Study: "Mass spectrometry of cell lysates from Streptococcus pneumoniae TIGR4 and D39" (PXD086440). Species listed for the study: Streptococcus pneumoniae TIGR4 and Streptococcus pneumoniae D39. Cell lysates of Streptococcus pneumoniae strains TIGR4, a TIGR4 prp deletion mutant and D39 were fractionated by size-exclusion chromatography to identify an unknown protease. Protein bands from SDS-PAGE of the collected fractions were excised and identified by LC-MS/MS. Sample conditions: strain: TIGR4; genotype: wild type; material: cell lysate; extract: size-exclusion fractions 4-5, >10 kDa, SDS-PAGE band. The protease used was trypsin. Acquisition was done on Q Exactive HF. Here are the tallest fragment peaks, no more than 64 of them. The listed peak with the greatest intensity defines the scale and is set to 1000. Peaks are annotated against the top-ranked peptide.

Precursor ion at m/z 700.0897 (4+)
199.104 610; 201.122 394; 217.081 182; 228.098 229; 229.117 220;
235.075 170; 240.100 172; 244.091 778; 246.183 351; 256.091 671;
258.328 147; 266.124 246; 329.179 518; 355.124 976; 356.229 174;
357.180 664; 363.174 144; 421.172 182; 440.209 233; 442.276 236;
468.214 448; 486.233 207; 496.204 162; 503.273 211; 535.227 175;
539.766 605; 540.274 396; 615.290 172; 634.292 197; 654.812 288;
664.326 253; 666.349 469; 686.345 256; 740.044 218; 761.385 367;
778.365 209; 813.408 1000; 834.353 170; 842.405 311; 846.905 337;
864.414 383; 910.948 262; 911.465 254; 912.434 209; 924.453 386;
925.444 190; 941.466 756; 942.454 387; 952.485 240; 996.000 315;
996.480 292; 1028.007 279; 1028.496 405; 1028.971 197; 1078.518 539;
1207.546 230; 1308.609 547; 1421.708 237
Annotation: y(2) +VK = 246.18 | y(4) +EQ = 503.27 | y(5) +Y = 666.35 | y(6) +F = 813.41 | y(7) +Q = 941.47 | y(8) +H = 1078.52 | y(8)^2 = 539.77 | y(9) +E = 1207.55 | y(10) +T = 1308.61 | y(10)^2 = 654.81 | y(11) +I = 1421.71 | y(14)^2 +GDV = 846.91 | y(15)^2 +K = 910.95 | y(17)^2 +SM[Oxidation] = 1028.01 | y(3)-H2O = 356.23 | y(7)-NH3 = 924.45 | b(3)-H2O = 256.09 | int. GAD = 244.09 | int. YEQ = 421.17
Match: GSEGADLISM[Oxidation]KGDVITEHQFYEQVK, 0.90
PTMs: oxidation on M10; Formula: C121H189N31O43S; Theoretical neutral mass: 2796.3276 Da; Precursor error: +0.7 ppm; Intensity explained: 42%; Backbone bonds with an ion: 12 of 24; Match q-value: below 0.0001; Source protein: Foldase protein PrsA (prsA, Q04KU8); Position in protein: 24-48; Measured neutral mass: 2796.330 Da